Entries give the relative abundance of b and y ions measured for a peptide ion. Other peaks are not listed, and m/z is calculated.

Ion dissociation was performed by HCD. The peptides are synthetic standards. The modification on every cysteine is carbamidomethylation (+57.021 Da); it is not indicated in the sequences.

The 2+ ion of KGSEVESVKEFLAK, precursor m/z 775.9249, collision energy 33
147.1128 54 y1
186.1237 17 b2
218.1499 100 y2
273.1557 9 b3
331.2340 41 y3
402.1983 24 b4
472.7560 4 b9++
478.3024 41 y4
501.2667 33 b5
525.7951 2 y9++
537.2773 27 b10++
575.3293 7 y10++
607.3450 28 y5
610.8115 28 b11++
630.3093 38 b6
667.3535 16 b12++
683.3666 16 y12++
702.8721 26 b13++
711.8774 49 y13++
717.3414 17 b7
735.4399 30 y6
816.4098 78 b8
834.5084 13 y7
921.5404 37 y8
944.5048 23 b9
1050.5830 55 y9
1073.5474 17 b10
1149.6514 30 y10
1220.6157 24 b11
1278.6940 7 y11
1333.6998 29 b12
1365.7261 10 y12
1404.7369 13 b13
1422.7474 32 y13

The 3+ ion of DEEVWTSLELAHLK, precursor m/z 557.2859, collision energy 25
147.1128 5 y1
245.0768 54 b2
260.1969 4 y2
355.7134 1 y6++
374.1194 32 b3
397.2558 4 y3
412.2554 3 y7++
455.7715 6 y8++
468.2929 7 y4
473.1878 11 b4
506.2953 15 y9++
581.3770 8 y5
599.3350 73 y10++
648.8691 45 y11++
659.2672 2 b5
710.4196 12 y6
713.3904 100 y12++
777.9117 3 y13++
823.5036 6 y7
910.5356 11 y8
1011.5833 9 y9
1197.6626 2 y10

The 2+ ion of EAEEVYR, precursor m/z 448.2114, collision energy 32
175.1190 36 y1
201.0870 13 b2
330.1296 3 b3
338.1823 100 y2
437.2507 71 y3
566.2933 70 y4
695.3359 48 y5
766.3730 10 y6

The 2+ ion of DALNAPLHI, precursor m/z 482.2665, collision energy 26
187.0713 51 b2
269.1608 27 y2
300.1554 21 b3
332.6925 2 y6++
382.2449 5 y3
389.2345 17 y7++
414.1983 7 b4
479.2976 61 y4
485.2354 10 b5
550.3348 53 y5
664.3777 100 y6
777.4617 27 y7

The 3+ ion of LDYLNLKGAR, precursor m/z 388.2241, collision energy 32
175.1190 19 y1
216.1399 2 y4++
229.1183 11 b2
246.1561 3 y2
272.6819 5 y5++
303.1775 50 y3
329.7034 29 y6++
386.2454 42 y7++
392.1816 12 b3
431.2725 64 y4
459.2582 3 b8++
467.7771 24 y8++
525.2905 17 y9++
544.3566 46 y5
619.3086 1 b5
658.3995 100 y6
771.4835 36 y7

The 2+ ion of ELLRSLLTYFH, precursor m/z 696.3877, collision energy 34
156.0768 100 y1
243.1339 2 b2
303.1452 26 y2
463.7871 1 b8++
466.2085 5 y3
512.3191 3 b4
567.2562 3 y4
631.8664 1 y10++
680.3402 1 y5
712.4352 3 b6
825.5193 6 b7
926.5670 14 b8
1089.6302 19 b9
1236.6987 21 b10